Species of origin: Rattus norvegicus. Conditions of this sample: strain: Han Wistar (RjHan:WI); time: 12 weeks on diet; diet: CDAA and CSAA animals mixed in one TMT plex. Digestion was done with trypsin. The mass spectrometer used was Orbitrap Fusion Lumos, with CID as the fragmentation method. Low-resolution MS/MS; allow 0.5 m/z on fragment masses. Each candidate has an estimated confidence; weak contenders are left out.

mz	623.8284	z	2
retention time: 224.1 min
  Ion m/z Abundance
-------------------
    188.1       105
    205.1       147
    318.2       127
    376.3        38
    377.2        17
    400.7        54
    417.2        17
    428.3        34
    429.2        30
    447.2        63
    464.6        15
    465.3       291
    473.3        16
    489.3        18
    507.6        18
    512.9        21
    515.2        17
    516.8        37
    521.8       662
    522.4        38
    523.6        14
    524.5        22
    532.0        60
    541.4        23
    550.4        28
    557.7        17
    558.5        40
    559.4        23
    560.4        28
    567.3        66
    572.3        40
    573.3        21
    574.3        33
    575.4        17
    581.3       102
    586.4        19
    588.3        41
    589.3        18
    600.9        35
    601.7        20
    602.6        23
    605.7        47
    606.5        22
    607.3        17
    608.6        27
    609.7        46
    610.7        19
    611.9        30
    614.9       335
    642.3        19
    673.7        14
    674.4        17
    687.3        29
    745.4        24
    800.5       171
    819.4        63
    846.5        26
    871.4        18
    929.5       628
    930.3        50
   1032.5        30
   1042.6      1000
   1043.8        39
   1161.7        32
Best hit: [TMT6plex]-NVEDIELW, 99%
PTMs: a TMT 6/10/11-plex tag on the N-terminus
Formula: C54[13C]4H88N11[15N]O18
Mass error: -1.7 ppm
Neutral mass: 1245.642 Da
Cleavage: one end was not made by the enzyme
Fragment matches: {"y1-NH3": 188.1, "y1": 205.1, "y2": 318.2, "y3": 447.2, "y4": 560.4, "b3": 572.3, "precursor-H2O++": 614.9, "b4": 687.3, "b5": 800.5, "b6": 929.5, "b6 isotope": 930.3, "b7": 1042.6, "b7 isotope": 1043.8}